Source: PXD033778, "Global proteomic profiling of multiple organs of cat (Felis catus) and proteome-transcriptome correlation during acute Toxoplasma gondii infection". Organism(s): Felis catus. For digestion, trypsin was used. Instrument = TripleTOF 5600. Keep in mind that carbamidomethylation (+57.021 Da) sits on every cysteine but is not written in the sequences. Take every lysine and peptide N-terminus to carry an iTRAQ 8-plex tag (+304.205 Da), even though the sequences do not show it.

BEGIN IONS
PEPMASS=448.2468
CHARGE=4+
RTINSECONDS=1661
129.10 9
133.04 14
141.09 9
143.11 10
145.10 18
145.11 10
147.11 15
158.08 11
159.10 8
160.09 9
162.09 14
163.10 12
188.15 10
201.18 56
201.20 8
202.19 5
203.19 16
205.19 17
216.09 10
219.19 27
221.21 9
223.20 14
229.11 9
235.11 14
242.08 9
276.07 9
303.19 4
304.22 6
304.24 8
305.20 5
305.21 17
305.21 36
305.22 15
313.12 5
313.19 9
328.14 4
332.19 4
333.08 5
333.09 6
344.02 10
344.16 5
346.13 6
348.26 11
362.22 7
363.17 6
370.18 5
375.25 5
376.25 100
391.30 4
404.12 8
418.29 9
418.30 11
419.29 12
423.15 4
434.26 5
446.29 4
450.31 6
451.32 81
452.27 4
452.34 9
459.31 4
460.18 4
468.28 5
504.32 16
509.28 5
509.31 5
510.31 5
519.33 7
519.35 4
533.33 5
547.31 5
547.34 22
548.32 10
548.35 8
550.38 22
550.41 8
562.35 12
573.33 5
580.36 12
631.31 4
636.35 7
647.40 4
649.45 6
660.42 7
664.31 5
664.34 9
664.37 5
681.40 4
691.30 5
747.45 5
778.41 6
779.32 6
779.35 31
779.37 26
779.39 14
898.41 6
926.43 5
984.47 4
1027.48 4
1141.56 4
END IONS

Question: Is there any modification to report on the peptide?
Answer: No modifications to list.

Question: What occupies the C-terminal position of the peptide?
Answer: Lysine [K].

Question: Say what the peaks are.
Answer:
Imm-C(cam): 133.04
intact tag: 305.21
a1+: 348.26
b1+: 376.25
int(AGCD): 404.12
a2+: 419.29
y1+: 451.32
y2+: 550.38
a4+: 636.35
y3+: 649.45
b4+: 664.34
b5+: 779.37
b6+: 926.43
b7+: 1027.48

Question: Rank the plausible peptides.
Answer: AAGCDFTNVVK - high

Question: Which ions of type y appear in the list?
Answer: y1, y2 and y3.

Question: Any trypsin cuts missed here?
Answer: Zero.